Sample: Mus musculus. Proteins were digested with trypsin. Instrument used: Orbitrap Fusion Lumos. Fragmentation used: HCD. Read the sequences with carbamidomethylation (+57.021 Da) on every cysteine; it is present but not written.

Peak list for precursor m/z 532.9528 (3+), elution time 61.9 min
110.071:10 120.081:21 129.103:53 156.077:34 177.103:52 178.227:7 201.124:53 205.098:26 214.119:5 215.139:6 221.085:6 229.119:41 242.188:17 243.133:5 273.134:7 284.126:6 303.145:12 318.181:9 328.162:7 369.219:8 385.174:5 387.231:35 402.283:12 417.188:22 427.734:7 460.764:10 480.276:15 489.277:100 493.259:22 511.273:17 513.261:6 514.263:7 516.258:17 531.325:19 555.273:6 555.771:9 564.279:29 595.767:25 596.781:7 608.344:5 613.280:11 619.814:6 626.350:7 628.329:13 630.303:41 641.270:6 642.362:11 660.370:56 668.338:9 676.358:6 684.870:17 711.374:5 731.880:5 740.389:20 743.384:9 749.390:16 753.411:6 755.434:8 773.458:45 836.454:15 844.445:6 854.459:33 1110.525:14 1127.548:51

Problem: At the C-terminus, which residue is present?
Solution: H = histidine.

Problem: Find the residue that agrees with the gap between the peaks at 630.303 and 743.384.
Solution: Subtraction gives 113.081, which matches the residue mass of leucine or isoleucine (L/I) (113.084).

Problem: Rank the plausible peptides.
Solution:
1. VELKPGETLNVNFH [secure, 99%]

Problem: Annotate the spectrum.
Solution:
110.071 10 imm(H)
120.081 21 imm(F)
129.103 53 ?
156.077 34 y_1
177.103 52 ?
178.227 7 ?
201.124 53 a_2
205.098 26 ?
214.119 5 int NV
215.139 6 int TL
221.085 6 ?
229.119 41 b_2
242.188 17 int LK
243.133 5 int EL
273.134 7 ?
284.126 6 int PGE
303.145 12 y_2
318.181 9 ?
328.162 7 int NVN
369.219 8 ?
385.174 5 int PGET
387.231 35 ?
402.283 12 ?
417.188 22 y_3
427.734 7 b_8 2+
460.764 10 ?
480.276 15 ?
489.277 100 ?
493.259 22 ?
511.273 17 ?
513.261 6 ?
514.263 7 ?
516.258 17 y_4
531.325 19 ?
555.273 6 y_10-H2O 2+
555.771 9 y_10-NH3 2+
564.279 29 y_10 2+
595.767 25 ?
596.781 7 ?
608.344 5 ?
613.280 11 y_5-NH3
619.814 6 y_11-NH3 2+
626.350 7 ?
628.329 13 y_11 2+
630.303 41 y_5
641.270 6 ?
642.362 11 ?
660.370 56 ?
668.338 9 ?
676.358 6 y_12-NH3 2+
684.870 17 y_12 2+
711.374 5 ?
731.880 5 ?
740.389 20 y_13-H2O 2+
743.384 9 y_6
749.390 16 y_13 2+
753.411 6 b_7
755.434 8 ?
773.458 45 ?
836.454 15 b_8-H2O
844.445 6 y_7
854.459 33 b_8
1110.525 14 y_10-NH3
1127.548 51 y_10

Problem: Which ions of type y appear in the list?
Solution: y1, y2, y3, y4, y5, y6, y7, y10, y11, y12 and y13.

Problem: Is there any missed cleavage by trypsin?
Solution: No site was missed.

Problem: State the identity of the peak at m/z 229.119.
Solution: The signal at m/z 229.119 corresponds to b_2, namely the first 2 residues (VE), charge 1+.